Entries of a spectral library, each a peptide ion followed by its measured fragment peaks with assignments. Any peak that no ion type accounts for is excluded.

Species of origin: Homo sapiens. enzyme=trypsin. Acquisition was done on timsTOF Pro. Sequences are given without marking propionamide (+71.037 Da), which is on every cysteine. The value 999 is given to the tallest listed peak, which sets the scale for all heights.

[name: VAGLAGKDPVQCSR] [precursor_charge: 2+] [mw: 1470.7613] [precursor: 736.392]
mz	Abundance	Ion
384.260	112	a5
412.256	115	b5
436.205	116	y3
530.772	204	y9++
566.278	108	y10++
566.779	111	y10++ isotope
651.333	312	y12++
686.853	224	y13++
694.392	113	b8-H2O
712.400	502	b8
760.379	999	y6
875.401	299	y7
1060.528	391	y9
Estimated confidence: 0.99

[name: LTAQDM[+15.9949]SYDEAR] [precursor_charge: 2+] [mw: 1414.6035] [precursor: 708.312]
mz	Abundance	Ion
197.132	196	b2-H2O
268.166	135	b3-H2O
375.195	288	y3
490.226	295	y4
501.701	203	y8++
512.239	132	b5-NH3
529.256	105	b5
556.720	252	y9-H2O++
565.732	156	y9++
601.247	840	y10++
642.764	191	y11-H2O++
651.765	153	y11++
653.290	410	y5
699.311	189	precursor-H2O++
722.311	162	y6-H2O
740.320	850	y6
823.357	314	y7-CH4SO
887.349	358	y7
938.388	499	y8-CH4SO
1002.383	999	y8
1130.444	504	y9
1201.477	395	y10
1202.489	498	y10 isotope
Estimated confidence: 0.99